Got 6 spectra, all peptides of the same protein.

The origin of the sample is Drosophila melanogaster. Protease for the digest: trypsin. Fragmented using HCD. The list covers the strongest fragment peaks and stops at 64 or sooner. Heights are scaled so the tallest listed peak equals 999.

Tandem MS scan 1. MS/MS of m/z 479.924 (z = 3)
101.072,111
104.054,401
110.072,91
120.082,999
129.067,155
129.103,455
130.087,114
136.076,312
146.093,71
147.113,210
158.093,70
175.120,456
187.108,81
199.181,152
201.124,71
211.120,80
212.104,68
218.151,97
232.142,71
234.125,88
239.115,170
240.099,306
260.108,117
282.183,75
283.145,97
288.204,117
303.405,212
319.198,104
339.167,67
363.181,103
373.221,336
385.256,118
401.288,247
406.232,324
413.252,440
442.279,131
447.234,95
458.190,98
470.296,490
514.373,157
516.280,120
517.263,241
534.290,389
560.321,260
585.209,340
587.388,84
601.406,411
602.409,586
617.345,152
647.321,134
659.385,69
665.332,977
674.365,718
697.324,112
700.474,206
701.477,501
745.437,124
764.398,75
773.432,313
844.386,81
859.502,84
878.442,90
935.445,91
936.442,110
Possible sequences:
* KGGGLFGGVMQSTAK (prob. 99%)
Matched peaks:
101.072,111 (imm(Q))
104.054,401 (imm(M))
110.072,91 (?)
120.082,999 (imm(F))
129.067,155 (?)
129.103,455 (y1-H2O)
130.087,114 (y1-NH3)
136.076,312 (?)
146.093,71 (?)
147.113,210 (y1)
158.093,70 (?)
175.120,456 (?)
187.108,81 (?)
199.181,152 (?)
201.124,71 (y2-NH3)
211.120,80 (?)
212.104,68 (?)
218.151,97 (y2)
232.142,71 (?)
234.125,88 (?)
239.115,170 (?)
240.099,306 (?)
260.108,117 (int(MQ))
282.183,75 (?)
283.145,97 (?)
288.204,117 (?)
303.405,212 (?)
319.198,104 (y3)
339.167,67 (?)
363.181,103 (?)
373.221,336 (?)
385.256,118 (a5)
401.288,247 (?)
406.232,324 (y4)
413.252,440 (b5)
442.279,131 (?)
447.234,95 (?)
458.190,98 (?)
470.296,490 (?)
514.373,157 (?)
516.280,120 (y5-H2O)
517.263,241 (y5-NH3)
534.290,389 (y5)
560.321,260 (b6)
585.209,340 (?)
587.388,84 (?)
601.406,411 (?)
602.409,586 (?)
617.345,152 (b7)
647.321,134 (y6-H2O)
659.385,69 (?)
665.332,977 (y6)
674.365,718 (b8)
697.324,112 (?)
700.474,206 (?)
701.477,501 (?)
745.437,124 (a9)
764.398,75 (y7)
773.432,313 (b9)
844.386,81 (?)
859.502,84 (?)
878.442,90 (y9)
935.445,91 (?)
936.442,110 (?)

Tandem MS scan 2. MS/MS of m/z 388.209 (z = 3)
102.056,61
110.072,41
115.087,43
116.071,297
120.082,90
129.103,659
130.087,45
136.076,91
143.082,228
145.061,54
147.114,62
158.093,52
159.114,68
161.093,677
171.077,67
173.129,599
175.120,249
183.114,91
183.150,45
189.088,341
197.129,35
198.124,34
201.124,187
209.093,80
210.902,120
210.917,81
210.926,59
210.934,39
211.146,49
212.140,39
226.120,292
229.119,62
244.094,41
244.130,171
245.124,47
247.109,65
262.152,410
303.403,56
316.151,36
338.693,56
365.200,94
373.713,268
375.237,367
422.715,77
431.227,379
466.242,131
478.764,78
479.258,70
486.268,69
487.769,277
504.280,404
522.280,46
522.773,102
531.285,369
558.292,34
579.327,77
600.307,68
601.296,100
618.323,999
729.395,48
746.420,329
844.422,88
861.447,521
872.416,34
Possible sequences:
* TSLDKNELSR (prob. 99%)
Matched peaks:
102.056,61 (imm(E))
110.072,41 (?)
115.087,43 (?)
116.071,297 (?)
120.082,90 (?)
129.103,659 (?)
130.087,45 (?)
136.076,91 (?)
143.082,228 (?)
145.061,54 (?)
147.114,62 (?)
158.093,52 (y1-NH3)
159.114,68 (?)
161.093,677 (a2)
171.077,67 (b2-H2O)
173.129,599 (int(SL-CO))
175.120,249 (y1)
183.114,91 (int(SL-H2O))
183.150,45 (?)
189.088,341 (b2)
197.129,35 (?)
198.124,34 (?)
201.124,187 (int(SL))
209.093,80 (?)
210.902,120 (?)
210.917,81 (?)
210.926,59 (?)
210.934,39 (?)
211.146,49 (?)
212.140,39 (?)
226.120,292 (?)
229.119,62 (int(LD))
244.094,41 (int(NE))
244.130,171 (y4-NH3++)
245.124,47 (y2-NH3)
247.109,65 (?)
262.152,410 (y2)
303.403,56 (?)
316.151,36 (int(SLD))
338.693,56 (?)
365.200,94 (y6-NH3++)
373.713,268 (y6++)
375.237,367 (y3)
422.715,77 (y7-NH3++)
431.227,379 (y7++)
466.242,131 (?)
478.764,78 (y8-H2O++)
479.258,70 (y8-NH3++)
486.268,69 (y4-H2O)
487.769,277 (y8++)
504.280,404 (y4)
522.280,46 (y9-H2O++)
522.773,102 (y9-NH3++)
531.285,369 (y9++)
558.292,34 (?)
579.327,77 (?)
600.307,68 (y5-H2O)
601.296,100 (y5-NH3)
618.323,999 (y5)
729.395,48 (y6-NH3)
746.420,329 (y6)
844.422,88 (y7-NH3)
861.447,521 (y7)
872.416,34 (?)

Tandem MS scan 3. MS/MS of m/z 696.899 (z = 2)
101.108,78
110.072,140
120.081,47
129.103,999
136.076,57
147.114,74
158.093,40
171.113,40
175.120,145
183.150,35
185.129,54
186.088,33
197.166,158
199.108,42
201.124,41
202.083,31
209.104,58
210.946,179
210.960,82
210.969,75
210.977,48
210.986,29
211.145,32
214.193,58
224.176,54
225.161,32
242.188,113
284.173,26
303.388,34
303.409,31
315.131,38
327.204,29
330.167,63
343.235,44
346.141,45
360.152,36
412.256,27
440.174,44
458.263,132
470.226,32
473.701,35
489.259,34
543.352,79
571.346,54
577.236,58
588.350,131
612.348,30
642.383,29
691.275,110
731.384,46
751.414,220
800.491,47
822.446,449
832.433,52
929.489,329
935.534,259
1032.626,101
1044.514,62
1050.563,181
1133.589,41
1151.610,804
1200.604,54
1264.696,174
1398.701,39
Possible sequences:
* KITDIAYSQVVR (prob. 99%)
Matched peaks:
101.108,78 (a1)
110.072,140 (?)
120.081,47 (?)
129.103,999 (?)
136.076,57 (imm(Y))
147.114,74 (?)
158.093,40 (y1-NH3)
171.113,40 (?)
175.120,145 (y1)
183.150,35 (?)
185.129,54 (int(IA))
186.088,33 (?)
197.166,158 (?)
199.108,42 (?)
201.124,41 (?)
202.083,31 (?)
209.104,58 (?)
210.946,179 (?)
210.960,82 (?)
210.969,75 (?)
210.977,48 (?)
210.986,29 (?)
211.145,32 (?)
214.193,58 (a2)
224.176,54 (b2-H2O)
225.161,32 (b2-NH3)
242.188,113 (b2)
284.173,26 (?)
303.388,34 (?)
303.409,31 (?)
315.131,38 (?)
327.204,29 (int(QVV))
330.167,63 (int(ITD))
343.235,44 (b3)
346.141,45 (?)
360.152,36 (?)
412.256,27 (?)
440.174,44 (?)
458.263,132 (b4)
470.226,32 (?)
473.701,35 (?)
489.259,34 (?)
543.352,79 (a5)
571.346,54 (b5)
577.236,58 (?)
588.350,131 (y5)
612.348,30 (?)
642.383,29 (b6)
691.275,110 (?)
731.384,46 (?)
751.414,220 (y6)
800.491,47 (?)
822.446,449 (y7)
832.433,52 (?)
929.489,329 (?)
935.534,259 (y8)
1032.626,101 (?)
1044.514,62 (?)
1050.563,181 (y9)
1133.589,41 (?)
1151.610,804 (y10)
1200.604,54 (?)
1264.696,174 (y11)
1398.701,39 (?)

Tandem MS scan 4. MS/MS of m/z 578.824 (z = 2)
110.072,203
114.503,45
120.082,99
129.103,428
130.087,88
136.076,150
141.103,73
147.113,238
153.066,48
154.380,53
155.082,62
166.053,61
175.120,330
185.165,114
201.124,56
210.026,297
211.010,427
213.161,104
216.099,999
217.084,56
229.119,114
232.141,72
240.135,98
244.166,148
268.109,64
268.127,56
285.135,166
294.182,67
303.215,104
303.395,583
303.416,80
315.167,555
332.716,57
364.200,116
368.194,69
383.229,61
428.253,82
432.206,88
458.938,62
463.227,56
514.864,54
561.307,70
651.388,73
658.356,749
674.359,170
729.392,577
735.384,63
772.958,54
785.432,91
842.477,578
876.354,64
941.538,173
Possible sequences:
* TNVLAPEEKR (prob. 99%)
Matched peaks:
110.072,203 (?)
114.503,45 (?)
120.082,99 (?)
129.103,428 (?)
130.087,88 (?)
136.076,150 (?)
141.103,73 (?)
147.113,238 (?)
153.066,48 (?)
154.380,53 (?)
155.082,62 (?)
166.053,61 (?)
175.120,330 (y1)
185.165,114 (int(VL-CO))
201.124,56 (?)
210.026,297 (?)
211.010,427 (?)
213.161,104 (int(VL))
216.099,999 (b2)
217.084,56 (?)
229.119,114 (?)
232.141,72 (?)
240.135,98 (?)
244.166,148 (?)
268.109,64 (?)
268.127,56 (?)
285.135,166 (?)
294.182,67 (?)
303.215,104 (y2)
303.395,583 (?)
303.416,80 (?)
315.167,555 (b3)
332.716,57 (?)
364.200,116 (?)
368.194,69 (?)
383.229,61 (?)
428.253,82 (b4)
432.206,88 (?)
458.938,62 (?)
463.227,56 (?)
514.864,54 (?)
561.307,70 (y4)
651.388,73 (?)
658.356,749 (y5)
674.359,170 (?)
729.392,577 (y6)
735.384,63 (?)
772.958,54 (?)
785.432,91 (?)
842.477,578 (y7)
876.354,64 (?)
941.538,173 (y8)

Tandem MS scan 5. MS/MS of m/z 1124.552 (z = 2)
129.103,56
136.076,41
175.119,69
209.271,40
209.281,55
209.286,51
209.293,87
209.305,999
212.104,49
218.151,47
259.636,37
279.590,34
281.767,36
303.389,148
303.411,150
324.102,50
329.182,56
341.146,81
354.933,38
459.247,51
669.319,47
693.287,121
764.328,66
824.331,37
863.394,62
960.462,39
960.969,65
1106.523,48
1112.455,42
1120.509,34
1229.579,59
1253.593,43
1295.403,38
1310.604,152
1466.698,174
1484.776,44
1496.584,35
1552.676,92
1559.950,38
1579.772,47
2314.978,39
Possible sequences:
* LTNPNEIGVGFKDVAGC(+57.02)EEAK (prob. 99%)
Matched peaks:
129.103,56 (y1-H2O)
136.076,41 (?)
175.119,69 (?)
209.271,40 (?)
209.281,55 (?)
209.286,51 (?)
209.293,87 (?)
209.305,999 (?)
212.104,49 (?)
218.151,47 (y2)
259.636,37 (?)
279.590,34 (?)
281.767,36 (?)
303.389,148 (?)
303.411,150 (?)
324.102,50 (?)
329.182,56 (b3)
341.146,81 (int(PNE))
354.933,38 (?)
459.247,51 (?)
669.319,47 (b6)
693.287,121 (y6)
764.328,66 (y7)
824.331,37 (?)
863.394,62 (y8)
960.462,39 (y18++)
960.969,65 (y18++ M+1)
1106.523,48 (y10)
1112.455,42 (?)
1120.509,34 (?)
1229.579,59 (?)
1253.593,43 (y11)
1295.403,38 (?)
1310.604,152 (y12)
1466.698,174 (y14)
1484.776,44 (b14)
1496.584,35 (?)
1552.676,92 (?)
1559.950,38 (?)
1579.772,47 (y15)
2314.978,39 (?)

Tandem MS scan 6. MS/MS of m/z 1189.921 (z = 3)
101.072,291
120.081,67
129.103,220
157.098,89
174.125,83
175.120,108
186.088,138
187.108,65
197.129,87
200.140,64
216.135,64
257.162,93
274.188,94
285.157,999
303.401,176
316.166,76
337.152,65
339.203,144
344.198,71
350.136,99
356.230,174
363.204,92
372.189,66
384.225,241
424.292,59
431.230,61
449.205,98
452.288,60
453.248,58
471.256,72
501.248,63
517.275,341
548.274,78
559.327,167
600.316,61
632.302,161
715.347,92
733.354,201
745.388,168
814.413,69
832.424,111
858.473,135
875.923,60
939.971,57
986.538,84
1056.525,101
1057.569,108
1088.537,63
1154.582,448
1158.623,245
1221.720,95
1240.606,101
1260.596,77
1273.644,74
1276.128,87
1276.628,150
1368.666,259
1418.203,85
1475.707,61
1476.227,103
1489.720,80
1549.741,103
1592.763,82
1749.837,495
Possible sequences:
* VGQVSFDVGQAGDPVFSKPYSEDTAQLIDNEVR (prob. 99%)
Matched peaks:
101.072,291 (imm(Q))
120.081,67 (imm(F))
129.103,220 (a2)
157.098,89 (b2)
174.125,83 (?)
175.120,108 (y1)
186.088,138 (int(GQ))
187.108,65 (int(VS))
197.129,87 (int(PV))
200.140,64 (?)
216.135,64 (int(SK))
257.162,93 (a3)
274.188,94 (y2)
285.157,999 (b3)
303.401,176 (?)
316.166,76 (?)
337.152,65 (?)
339.203,144 (?)
344.198,71 (int(PVF))
350.136,99 (int(SFD))
356.230,174 (a4)
363.204,92 (int(FSK))
372.189,66 (int(GQVS))
384.225,241 (b4)
424.292,59 (?)
431.230,61 (int(PVFS))
449.205,98 (int(VSFD))
452.288,60 (?)
453.248,58 (b5-H2O)
471.256,72 (b5)
501.248,63 (?)
517.275,341 (y4)
548.274,78 (?)
559.327,167 (int(PVFSK))
600.316,61 (b6-H2O)
632.302,161 (y5)
715.347,92 (b7-H2O)
733.354,201 (b7)
745.388,168 (y6)
814.413,69 (b8-H2O)
832.424,111 (b8)
858.473,135 (y7)
875.923,60 (?)
939.971,57 (?)
986.538,84 (y8)
1056.525,101 (y18++)
1057.569,108 (y9)
1088.537,63 (b11)
1154.582,448 (y20++)
1158.623,245 (y10)
1221.720,95 (?)
1240.606,101 (y22++)
1260.596,77 (b13)
1273.644,74 (y11)
1276.128,87 (y23++)
1276.628,150 (y23++ M+1)
1368.666,259 (y25++)
1418.203,85 (y26++)
1475.707,61 (y27++)
1476.227,103 (?)
1489.720,80 (y13)
1549.741,103 (?)
1592.763,82 (y29++)
1749.837,495 (y15)

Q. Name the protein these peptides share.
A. AFG3 like matrix AAA peptidase subunit 2, isoform A (Afg3l2, Q8T4G5).

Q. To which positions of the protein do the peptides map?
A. KGGGLFGGVMQSTAK (302-316), LTNPNEIGVGFKDVAGCEEAK (317-337), TSLDKNELSR (516-525), TNVLAPEEKR (578-587), KITDIAYSQVVR (670-681), VGQVSFDVGQAGDPVFSKPYSEDTAQLIDNEVR (688-720).

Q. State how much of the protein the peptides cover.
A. 101 of 826 residues (12%).